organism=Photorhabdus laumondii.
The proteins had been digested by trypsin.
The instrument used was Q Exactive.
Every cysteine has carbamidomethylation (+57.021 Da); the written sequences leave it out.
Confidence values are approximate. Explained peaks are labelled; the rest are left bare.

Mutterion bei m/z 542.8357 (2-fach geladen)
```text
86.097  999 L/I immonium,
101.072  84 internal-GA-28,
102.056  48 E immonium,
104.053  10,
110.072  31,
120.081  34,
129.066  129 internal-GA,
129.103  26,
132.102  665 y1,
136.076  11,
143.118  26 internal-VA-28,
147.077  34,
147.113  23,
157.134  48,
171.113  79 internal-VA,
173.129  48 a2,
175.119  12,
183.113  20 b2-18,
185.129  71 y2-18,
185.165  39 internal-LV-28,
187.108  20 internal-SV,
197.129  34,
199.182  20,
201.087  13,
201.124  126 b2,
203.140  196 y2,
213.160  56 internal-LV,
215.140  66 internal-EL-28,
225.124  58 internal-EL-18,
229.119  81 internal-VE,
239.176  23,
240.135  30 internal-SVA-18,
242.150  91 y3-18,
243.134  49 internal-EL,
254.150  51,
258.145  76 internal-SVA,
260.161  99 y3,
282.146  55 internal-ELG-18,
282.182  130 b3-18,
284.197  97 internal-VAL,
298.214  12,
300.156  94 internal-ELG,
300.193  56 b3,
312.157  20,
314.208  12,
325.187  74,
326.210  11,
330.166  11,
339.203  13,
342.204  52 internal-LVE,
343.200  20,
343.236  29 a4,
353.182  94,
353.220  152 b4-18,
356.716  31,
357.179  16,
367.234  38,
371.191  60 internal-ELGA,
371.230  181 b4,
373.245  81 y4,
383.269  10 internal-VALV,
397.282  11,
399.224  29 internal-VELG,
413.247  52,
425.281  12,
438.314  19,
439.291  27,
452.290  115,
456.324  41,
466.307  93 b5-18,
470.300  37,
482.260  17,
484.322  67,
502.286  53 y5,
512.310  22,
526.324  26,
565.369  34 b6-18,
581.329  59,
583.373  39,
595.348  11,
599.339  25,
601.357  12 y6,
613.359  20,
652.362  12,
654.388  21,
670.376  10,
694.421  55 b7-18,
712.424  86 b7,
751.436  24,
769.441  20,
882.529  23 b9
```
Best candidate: LSVALVELGAL 0.99
Chemical formula: C50H89N11O15
Monoisotopic mass: 1083.6540 Da
Mass error: +2.7 ppm
Bond coverage: 9 of 10
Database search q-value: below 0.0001
Species: Photorhabdus laumondii
Measured neutral mass: 1083.657 Da